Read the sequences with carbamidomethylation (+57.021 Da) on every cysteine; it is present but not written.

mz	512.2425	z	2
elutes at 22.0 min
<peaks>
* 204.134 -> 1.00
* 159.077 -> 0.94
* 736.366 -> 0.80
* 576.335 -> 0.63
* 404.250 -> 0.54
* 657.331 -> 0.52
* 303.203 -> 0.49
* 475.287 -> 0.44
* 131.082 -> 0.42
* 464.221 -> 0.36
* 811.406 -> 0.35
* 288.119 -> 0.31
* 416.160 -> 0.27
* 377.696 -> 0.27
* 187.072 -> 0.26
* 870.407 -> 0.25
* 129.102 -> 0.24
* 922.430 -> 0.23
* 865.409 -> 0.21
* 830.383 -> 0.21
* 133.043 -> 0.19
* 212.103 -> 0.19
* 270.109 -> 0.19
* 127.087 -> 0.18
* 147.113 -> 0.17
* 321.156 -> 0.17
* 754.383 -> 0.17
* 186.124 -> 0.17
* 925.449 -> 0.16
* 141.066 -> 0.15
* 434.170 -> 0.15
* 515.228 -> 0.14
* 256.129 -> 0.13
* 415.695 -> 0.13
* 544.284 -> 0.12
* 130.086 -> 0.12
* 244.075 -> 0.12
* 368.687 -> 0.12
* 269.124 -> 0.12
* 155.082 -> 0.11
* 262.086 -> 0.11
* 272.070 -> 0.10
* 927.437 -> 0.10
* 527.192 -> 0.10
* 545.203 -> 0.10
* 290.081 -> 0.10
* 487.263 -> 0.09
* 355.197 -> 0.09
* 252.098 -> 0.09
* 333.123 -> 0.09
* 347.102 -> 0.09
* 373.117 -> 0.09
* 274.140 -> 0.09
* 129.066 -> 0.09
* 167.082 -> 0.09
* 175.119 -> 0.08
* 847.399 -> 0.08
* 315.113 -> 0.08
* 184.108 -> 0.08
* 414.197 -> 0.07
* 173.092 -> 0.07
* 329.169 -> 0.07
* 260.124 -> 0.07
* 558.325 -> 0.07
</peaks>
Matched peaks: 204.134 y(2) | 159.077 b(2) | 736.366 y(7) | 576.335 y(6) | 404.250 y(4) | 303.203 y(3) | 475.287 y(5) | 131.082 a(2) | 288.119 b(3) | 187.072 int. GE | 129.102 y(1)-H2O | 922.430 y(9) | 865.409 y(8) | 133.043 C(cam) immonium | 270.109 b(3)-H2O | 147.113 y(1) | 186.124 y(2)-H2O | 141.066 b(2)-H2O | 434.170 int. CTAT | 256.129 int. TAT-H2O | 130.086 y(1)-NH3 | 244.075 int. CT-H2O | 368.687 y(7)^2 | 155.082 int. TA-H2O | 262.086 int. CT | 272.070 int. EC-H2O | 290.081 int. EC | 333.123 int. CTA | 347.102 int. GEC | 274.140 int. TAT | 847.399 y(8)-H2O | 315.113 int. CTA-H2O | 173.092 int. TA | 260.124 a(3) | 558.325 y(6)-H2O
Assignment: TGECTATVGK - 99%
Chemical formula: C40H70N12O17S
Calculated monoisotopic mass: 1022.4703 Da
Matched intensity: 66%
Source protein: Kininogen-1 (KNG1, P01042)
Location: 104-113
Taxon: Homo sapiens
Precursor neutral mass: 1022.470 Da
Residues whose order the peaks leave open: none

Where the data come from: Sample species: Homo sapiens. Sample details: clinical group: histologically normal; time: fetal; material: placenta; extract: basic reversed-phase peptide fractionation; method: basic reversed-phase fractionation, LTQ Orbitrap Elite; fraction: 16. Ions fragmented via HCD.